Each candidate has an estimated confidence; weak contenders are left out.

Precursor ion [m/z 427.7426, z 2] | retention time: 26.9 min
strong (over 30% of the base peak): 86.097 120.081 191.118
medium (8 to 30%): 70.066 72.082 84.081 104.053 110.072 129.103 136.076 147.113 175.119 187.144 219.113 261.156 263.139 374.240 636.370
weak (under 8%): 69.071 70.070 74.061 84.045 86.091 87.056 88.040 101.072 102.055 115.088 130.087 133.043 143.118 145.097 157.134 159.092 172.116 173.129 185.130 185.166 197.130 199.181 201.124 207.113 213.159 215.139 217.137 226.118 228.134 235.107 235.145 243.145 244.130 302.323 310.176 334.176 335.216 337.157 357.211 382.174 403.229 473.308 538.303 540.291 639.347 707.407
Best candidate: FAYVINK
Est. probability: 99%
Competing matches: nothing close
Calculated monoisotopic mass: 853.4698 Da
Intensity explained: 73%
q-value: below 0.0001
Taxon: Giardia duodenalis
Observed mass: 853.471 Da
Marked peaks:
immonium V: 72.082
immonium K-NH3: 84.081
immonium L/I: 86.097
immonium N: 87.056
immonium F: 120.081
y1-H2O: 129.103
y1-NH3: 130.087
immonium Y: 136.076
y1: 147.113
int(VI-CO): 185.166
a2: 191.118
int(AY-CO): 207.113
int(VI): 213.159
b2: 219.113
int(IN): 228.134
int(AY): 235.107
int(YV-CO): 235.145
y2-H2O: 243.145
y2-NH3: 244.130
y2: 261.156
int(YV): 263.139
y5-NH3 2+: 310.176
int(AYV): 334.176
y3-NH3: 357.211
y3: 374.240
b3: 382.174
y4: 473.308
y5: 636.370
y6: 707.407

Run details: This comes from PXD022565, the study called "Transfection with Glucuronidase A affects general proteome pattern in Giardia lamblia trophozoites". The sample analysed here came from Giardia duodenalis assemblage B. The protease here was trypsin. Instrument: Q Exactive HF; fragmentation: HCD.